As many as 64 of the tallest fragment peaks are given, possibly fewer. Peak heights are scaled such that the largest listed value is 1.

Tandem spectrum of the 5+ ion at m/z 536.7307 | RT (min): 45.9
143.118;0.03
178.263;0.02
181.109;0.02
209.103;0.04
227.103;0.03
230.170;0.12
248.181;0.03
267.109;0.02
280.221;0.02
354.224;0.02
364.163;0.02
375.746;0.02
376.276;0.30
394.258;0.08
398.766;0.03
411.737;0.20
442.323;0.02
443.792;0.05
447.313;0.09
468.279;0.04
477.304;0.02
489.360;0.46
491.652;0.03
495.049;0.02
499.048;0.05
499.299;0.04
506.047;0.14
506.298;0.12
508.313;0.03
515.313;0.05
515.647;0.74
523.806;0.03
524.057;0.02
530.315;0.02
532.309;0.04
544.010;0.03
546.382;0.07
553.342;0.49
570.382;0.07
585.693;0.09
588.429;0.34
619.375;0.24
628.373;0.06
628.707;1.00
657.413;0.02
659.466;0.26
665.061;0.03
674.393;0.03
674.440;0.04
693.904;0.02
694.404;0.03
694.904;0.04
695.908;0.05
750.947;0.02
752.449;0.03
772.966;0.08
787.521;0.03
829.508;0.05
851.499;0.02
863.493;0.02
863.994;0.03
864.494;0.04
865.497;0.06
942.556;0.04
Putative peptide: (+229.16)-K(+229.16)AEVEGK(+229.16)DLPEHAVLK(+229.16)
How sure: 99%
PTMs: a TMT 6/10/11-plex tag on the N-terminus, a TMT 6/10/11-plex tag on K1, a TMT 6/10/11-plex tag on K7 and a TMT 6/10/11-plex tag on K16
Chemical formula: C110[13C]16H211N25[15N]4O33
Mass error: +1.1 ppm
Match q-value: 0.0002
Precursor neutral mass: 2678.617 Da
Identified fragments: 376.28 = y1; 489.36 = y2; 588.43 = y3; 659.47 = y4; 398.77 = y5^2; 394.26 = b3^2; 443.79 = b4^2; 508.31 = b5^2; 477.30 = b7^3; 772.97 = b8^2; 515.65 = b8^3; 829.51 = b9^2; 553.34 = b9^3; 585.69 = b10^3; 942.56 = b11^2; 628.71 = b11^3; 674.39 = b12^3; 181.11 = int HA-CO; 209.10 = int HA; 227.10 = int PE; 267.11 = int EH; 364.16 = int PEH; 530.32 = int GK(+229.16)D; 230.17 = whole tag

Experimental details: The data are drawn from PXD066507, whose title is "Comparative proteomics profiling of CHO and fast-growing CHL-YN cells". Organism: Cricetulus griseus. Experimental condition: tmt channels: CHO-K1-IgG cells, CHL-YN-IgG cells, lung tissue (triplicates); fraction: 12. The proteins had been digested by trypsin. The spectra come from Orbitrap Fusion Lumos, and fragmentation was by HCD.